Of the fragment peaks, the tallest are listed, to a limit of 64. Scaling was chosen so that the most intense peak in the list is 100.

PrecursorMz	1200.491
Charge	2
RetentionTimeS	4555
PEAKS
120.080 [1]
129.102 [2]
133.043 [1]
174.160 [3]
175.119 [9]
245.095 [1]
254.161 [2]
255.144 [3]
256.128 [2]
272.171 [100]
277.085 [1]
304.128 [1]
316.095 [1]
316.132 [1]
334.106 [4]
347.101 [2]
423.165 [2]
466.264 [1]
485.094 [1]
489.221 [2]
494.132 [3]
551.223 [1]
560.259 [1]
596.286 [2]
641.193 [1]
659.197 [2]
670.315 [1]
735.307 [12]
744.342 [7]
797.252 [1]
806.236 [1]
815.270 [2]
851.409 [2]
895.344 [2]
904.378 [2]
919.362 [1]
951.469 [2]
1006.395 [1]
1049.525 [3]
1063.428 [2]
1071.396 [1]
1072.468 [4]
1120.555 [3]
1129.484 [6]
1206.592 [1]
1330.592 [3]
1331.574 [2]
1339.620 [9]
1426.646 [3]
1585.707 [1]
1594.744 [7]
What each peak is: imm(F) 120.080 | imm(C(cam)) 133.043 | y1 175.119 | int. M(ox)P 245.095 | y2-H2O 254.161 | y2-NH3 255.144 | int. PAS 256.128 | y2 272.171 | int. EM(ox) 277.085 | b3-H2O 304.128 | int. GEM(ox)-H2O 316.095 | int. M(ox)PA 316.132 | int. GEM(ox) 334.106 | int. C(cam)GE 347.101 | y3 423.165 | int. PASPL 466.264 | y5 551.223 | int. PLGPAC(cam) 596.286 | y7 735.307 | b7-H2O 797.252 | b7 815.270 | y8 895.344 | b9-CH4SO 919.362 | b10-CH4SO 1006.395 | y10 1063.428 | y13 1330.592 | y16 1585.707
Candidate peptides:
1) SSFC(cam)GEM(ox)PASPLGPAC(cam)PSAGC(triox)PR [40%]

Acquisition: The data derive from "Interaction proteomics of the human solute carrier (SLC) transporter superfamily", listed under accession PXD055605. Derived from Homo sapiens. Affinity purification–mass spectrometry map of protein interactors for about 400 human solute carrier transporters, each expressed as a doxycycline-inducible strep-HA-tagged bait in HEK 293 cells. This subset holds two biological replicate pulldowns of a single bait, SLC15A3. Recorded for this sample: strain: HEK 293 Jump In T-REx; material: cells; genotype: overexpression of strep-HA-tagged SLC15A3; treatment: doxycycline induction; dose: 1 µg/mL doxycycline; time: 24 h induction; medium: high-glucose DMEM with 10% FBS; extract: StrepTactin affinity purification. The peptides come from proteins digested with trypsin. Acquisition details: instrument Q Exactive, fragmentation HCD.